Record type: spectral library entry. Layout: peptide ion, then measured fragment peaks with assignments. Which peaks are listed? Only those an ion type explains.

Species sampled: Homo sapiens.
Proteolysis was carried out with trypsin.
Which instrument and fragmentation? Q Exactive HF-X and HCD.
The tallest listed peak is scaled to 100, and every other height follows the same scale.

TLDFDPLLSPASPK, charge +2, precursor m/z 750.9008
mz:120.08 ab:19 immonium F, mz:129.10 ab:17 y1-H2O
mz:130.09 ab:3 y1-NH3, mz:147.11 ab:6 y1
mz:173.13 ab:3 int. LS-CO, mz:183.15 ab:4 int. PL-CO
mz:187.14 ab:100 a2, mz:197.13 ab:2 b2-H2O
mz:201.12 ab:4 int. LS, mz:211.14 ab:6 int. PL
mz:215.14 ab:39 b2, mz:226.15 ab:2 y2-H2O
mz:229.12 ab:5 int. LD, mz:235.11 ab:10 int. DF-CO
mz:244.16 ab:12 y2, mz:263.10 ab:9 int. DF
mz:312.15 ab:3 b3-H2O, mz:324.23 ab:3 int. PLL
mz:330.17 ab:35 b3, mz:331.20 ab:3 y3
mz:378.13 ab:9 int. DFD, mz:411.26 ab:3 int. PLLS
mz:455.27 ab:6 y9++, mz:481.27 ab:2 y5-H2O
mz:491.21 ab:2 int. LDFD, mz:499.29 ab:25 y5
mz:586.32 ab:21 y6, mz:592.26 ab:5 b5
mz:699.41 ab:9 y7, mz:812.49 ab:4 y8
mz:909.54 ab:51 y9, mz:1024.56 ab:13 y10
mz:1171.63 ab:8 y11, mz:1286.66 ab:14 y12
ID confidence: confident, 99%

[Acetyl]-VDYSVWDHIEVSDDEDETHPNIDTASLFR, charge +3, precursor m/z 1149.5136
mz:420.17 ab:12 b3, mz:489.20 ab:28 b4-H2O
mz:507.21 ab:16 b4, mz:522.30 ab:4 y4
mz:567.30 ab:9 y10++, mz:588.27 ab:24 b5-H2O
mz:626.83 ab:5 y11-H2O++, mz:635.83 ab:9 y11++
mz:686.35 ab:8 y12++, mz:694.38 ab:19 y6
mz:750.87 ab:8 y13++, mz:792.36 ab:5 b6
mz:808.38 ab:4 y14++, mz:809.41 ab:11 y7
mz:872.90 ab:5 y15++, mz:873.40 ab:7 y15++ isotope
mz:922.49 ab:6 y8, mz:930.41 ab:7 y16++
mz:1031.45 ab:13 y18++, mz:1036.53 ab:5 y9
mz:1044.44 ab:14 b8, mz:1064.14 ab:5 y27+++
mz:1064.48 ab:14 y27+++ isotope, mz:1080.98 ab:8 y19++
mz:1133.59 ab:100 y10, mz:1137.00 ab:5 y20-NH3++
mz:1143.50 ab:14 precursor-H2O+++, mz:1145.50 ab:16 y20++
mz:1157.50 ab:18 b9, mz:1202.04 ab:10 y21++
mz:1286.55 ab:11 b10, mz:1328.08 ab:6 y23++
mz:1377.06 ab:4 b23++, mz:1385.61 ab:10 b11
mz:1412.61 ab:5 y24-NH3++, mz:1421.11 ab:13 y24++
mz:2075.82 ab:4 b17, mz:2176.83 ab:4 b18
ID confidence: confident, 99%